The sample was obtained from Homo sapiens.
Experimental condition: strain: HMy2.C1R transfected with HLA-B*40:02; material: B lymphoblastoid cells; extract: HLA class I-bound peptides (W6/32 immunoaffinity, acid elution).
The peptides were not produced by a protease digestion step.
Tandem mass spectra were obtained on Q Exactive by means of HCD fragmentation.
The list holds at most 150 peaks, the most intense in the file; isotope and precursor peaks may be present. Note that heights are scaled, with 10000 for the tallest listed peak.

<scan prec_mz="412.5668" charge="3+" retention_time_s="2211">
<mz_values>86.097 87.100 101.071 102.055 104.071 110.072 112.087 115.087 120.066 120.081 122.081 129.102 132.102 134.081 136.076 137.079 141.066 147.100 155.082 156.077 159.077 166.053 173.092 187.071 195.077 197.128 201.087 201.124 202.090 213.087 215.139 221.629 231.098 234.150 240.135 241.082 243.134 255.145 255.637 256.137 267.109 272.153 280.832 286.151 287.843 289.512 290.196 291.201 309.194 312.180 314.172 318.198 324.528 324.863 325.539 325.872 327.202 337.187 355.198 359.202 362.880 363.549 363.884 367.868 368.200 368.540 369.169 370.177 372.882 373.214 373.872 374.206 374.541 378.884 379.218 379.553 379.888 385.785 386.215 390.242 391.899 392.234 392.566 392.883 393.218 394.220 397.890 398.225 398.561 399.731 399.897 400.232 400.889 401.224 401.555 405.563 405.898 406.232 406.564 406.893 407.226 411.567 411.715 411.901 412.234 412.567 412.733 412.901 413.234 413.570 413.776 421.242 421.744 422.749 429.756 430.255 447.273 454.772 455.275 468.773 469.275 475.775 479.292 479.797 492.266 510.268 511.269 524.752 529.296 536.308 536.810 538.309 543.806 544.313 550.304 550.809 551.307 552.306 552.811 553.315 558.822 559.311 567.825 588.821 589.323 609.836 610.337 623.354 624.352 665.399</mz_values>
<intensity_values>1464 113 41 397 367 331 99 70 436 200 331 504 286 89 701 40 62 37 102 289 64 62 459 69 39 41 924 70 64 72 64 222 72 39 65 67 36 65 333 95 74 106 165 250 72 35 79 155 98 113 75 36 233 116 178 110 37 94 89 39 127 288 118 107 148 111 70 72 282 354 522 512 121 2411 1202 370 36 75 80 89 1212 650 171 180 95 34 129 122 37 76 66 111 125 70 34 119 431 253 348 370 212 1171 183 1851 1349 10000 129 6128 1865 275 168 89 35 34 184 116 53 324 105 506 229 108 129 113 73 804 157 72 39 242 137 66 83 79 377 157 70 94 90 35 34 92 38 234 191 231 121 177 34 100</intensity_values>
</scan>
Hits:
* REREIRIYT (95%)
Theoretical neutral mass: 1234.6782 Da
Mass error: +0.3 ppm
Share of listed intensity explained: 47%
Bonds covered: 4 of 8
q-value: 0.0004
Order not fixed by the main ion series: R1-E2, I5-Y8
Labelled peaks:
imm. L/I 86.097
imm. L/I iso1 87.100
y1-H2O 102.055
imm. R-NH3 112.087
y1 120.066
imm. Y 136.076
imm. Y iso1 137.079
b3 2+ 221.629
b2 286.151
precursor-H2O 3+ 406.564
precursor-NH3 3+ 406.893
precursor-NH3 3+ iso1 407.226
precursor 3+ 412.567
precursor 3+ iso1 412.901
precursor 3+ iso2 413.234
precursor 3+ iso3 413.570
b7-NH3 2+ 468.773
b7-NH3 2+ iso1 469.275
y7 2+ 475.775
b8-NH3 2+ 550.304
b8-NH3 2+ iso1 550.809
b8-NH3 2+ iso2 551.307
b8 2+ 558.822
y5 665.399